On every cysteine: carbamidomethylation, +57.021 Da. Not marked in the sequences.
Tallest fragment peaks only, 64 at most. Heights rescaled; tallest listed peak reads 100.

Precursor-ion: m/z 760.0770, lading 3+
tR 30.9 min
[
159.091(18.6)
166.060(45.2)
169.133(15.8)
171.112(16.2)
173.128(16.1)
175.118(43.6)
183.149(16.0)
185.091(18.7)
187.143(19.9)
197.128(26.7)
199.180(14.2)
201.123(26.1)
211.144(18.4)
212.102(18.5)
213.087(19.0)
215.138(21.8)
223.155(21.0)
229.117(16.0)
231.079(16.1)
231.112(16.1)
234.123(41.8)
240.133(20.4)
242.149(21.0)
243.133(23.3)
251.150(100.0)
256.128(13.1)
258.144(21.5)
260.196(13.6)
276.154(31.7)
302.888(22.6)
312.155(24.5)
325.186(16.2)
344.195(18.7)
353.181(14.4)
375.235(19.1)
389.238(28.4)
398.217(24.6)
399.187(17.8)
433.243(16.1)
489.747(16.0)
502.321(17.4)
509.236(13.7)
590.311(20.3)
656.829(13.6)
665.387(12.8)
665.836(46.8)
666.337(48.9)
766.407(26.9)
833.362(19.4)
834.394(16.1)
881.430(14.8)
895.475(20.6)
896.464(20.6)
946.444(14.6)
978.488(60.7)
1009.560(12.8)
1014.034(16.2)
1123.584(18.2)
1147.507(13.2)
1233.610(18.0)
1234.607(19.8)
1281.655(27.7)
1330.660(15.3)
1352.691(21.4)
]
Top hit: IHFGATGKLASADIETYLLEK selected as M+1
Posterior probability: 99%
PTMs: none; Monoisotopic mass: 2276.2052 Da; Matched intensity: 28%; Stretches of unproven order: I1-H2, G4-L9, S11-A12, D13-I14, E15-T16, E20-K21
Labelled peaks: 276.15 y2 | 389.24 y3 | 502.32 y4 | 665.39 y5 | 895.48 y7 | 1123.58 y9 | 1281.66 y11 | 1352.69 y12 | 1014.03 y19(2+) | 251.15 b2 | 398.22 b3 | 258.14 y2-18 | 666.34 b7-18 | 223.16 a2

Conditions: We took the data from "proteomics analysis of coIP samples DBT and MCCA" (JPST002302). Organism of origin: Mus musculus. The sample: genotype: wild type; treatment: anti-MCCA antibody pull-down. Digest: trypsin. Precursors were fragmented using HCD; instrument: Q Exactive.